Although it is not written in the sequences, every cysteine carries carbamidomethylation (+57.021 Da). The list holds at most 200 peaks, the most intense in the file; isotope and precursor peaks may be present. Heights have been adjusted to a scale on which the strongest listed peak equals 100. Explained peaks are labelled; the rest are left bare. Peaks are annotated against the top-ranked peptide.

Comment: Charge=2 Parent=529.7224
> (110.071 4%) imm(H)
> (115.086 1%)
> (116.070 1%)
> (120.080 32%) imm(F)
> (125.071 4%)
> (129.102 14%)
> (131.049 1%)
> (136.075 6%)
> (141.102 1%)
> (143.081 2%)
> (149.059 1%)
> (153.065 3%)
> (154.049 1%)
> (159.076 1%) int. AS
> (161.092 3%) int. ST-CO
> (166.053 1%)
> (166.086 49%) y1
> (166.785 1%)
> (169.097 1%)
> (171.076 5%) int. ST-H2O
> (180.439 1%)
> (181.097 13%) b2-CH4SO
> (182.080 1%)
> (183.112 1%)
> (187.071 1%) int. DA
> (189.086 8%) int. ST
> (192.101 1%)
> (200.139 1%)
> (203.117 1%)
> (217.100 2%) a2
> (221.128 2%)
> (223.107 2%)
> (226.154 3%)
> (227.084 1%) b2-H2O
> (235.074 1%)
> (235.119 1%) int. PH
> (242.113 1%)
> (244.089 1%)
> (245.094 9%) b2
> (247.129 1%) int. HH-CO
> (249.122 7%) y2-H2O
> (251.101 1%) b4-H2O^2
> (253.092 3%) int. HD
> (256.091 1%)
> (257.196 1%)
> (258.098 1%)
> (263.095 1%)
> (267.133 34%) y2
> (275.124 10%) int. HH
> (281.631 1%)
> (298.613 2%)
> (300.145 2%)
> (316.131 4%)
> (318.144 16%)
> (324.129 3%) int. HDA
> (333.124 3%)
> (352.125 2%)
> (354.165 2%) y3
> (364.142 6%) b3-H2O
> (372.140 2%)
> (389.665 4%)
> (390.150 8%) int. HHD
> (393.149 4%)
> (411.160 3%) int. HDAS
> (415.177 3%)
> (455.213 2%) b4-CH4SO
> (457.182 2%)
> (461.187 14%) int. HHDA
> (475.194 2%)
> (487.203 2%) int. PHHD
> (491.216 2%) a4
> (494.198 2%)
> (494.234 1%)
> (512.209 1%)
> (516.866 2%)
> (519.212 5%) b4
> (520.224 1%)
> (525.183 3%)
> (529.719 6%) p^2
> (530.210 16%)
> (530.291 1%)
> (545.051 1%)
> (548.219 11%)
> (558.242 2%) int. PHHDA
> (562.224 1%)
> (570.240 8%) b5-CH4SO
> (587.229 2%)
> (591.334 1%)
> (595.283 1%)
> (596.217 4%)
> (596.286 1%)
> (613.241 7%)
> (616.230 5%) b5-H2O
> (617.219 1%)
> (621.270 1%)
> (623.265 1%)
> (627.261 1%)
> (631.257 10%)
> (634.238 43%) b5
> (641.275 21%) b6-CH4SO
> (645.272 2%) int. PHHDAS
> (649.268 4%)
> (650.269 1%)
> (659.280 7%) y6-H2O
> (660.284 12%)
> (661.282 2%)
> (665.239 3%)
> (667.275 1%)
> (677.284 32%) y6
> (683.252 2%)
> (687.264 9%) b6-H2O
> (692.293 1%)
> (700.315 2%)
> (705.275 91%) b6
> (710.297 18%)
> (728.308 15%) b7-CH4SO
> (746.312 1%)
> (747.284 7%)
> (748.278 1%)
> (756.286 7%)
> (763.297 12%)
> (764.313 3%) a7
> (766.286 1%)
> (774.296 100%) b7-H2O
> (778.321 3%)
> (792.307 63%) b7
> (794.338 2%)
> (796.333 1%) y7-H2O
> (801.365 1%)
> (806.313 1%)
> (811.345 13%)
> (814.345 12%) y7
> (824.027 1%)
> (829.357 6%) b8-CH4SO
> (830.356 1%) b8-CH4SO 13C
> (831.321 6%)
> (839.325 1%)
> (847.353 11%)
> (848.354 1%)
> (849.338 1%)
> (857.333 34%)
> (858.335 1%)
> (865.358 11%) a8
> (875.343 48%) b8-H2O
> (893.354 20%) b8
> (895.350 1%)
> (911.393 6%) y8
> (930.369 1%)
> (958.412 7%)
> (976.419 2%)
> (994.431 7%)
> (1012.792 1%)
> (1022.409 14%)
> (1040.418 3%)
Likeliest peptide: M(+15.99)PHHDASTF (secure, 99%)
Mods: oxidation on M1 | Chemical formula: C45H63N13O15S | Calculated monoisotopic mass: 1057.4287 Da | Error: +1.4 ppm | From protein: Procollagen-lysine,2-oxoglutarate 5-dioxygenase 1 (PLOD1, Q02809) | Position in protein: 654-662 | Precursor neutral mass: 1057.430 Da

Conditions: Experimental condition: organism: Homo sapiens infected with Mycobacterium bovis BCG; strain: THP-1; material: macrophage-like cells (PMA-differentiated); treatment: infection with BCG-GFP; extract: HLA class I-bound peptides (W6/32 immunoprecipitation); fraction: pooled odd HPLC fractions. The peptides were measured without protease digestion. The instrument in this experiment was Orbitrap Fusion Lumos.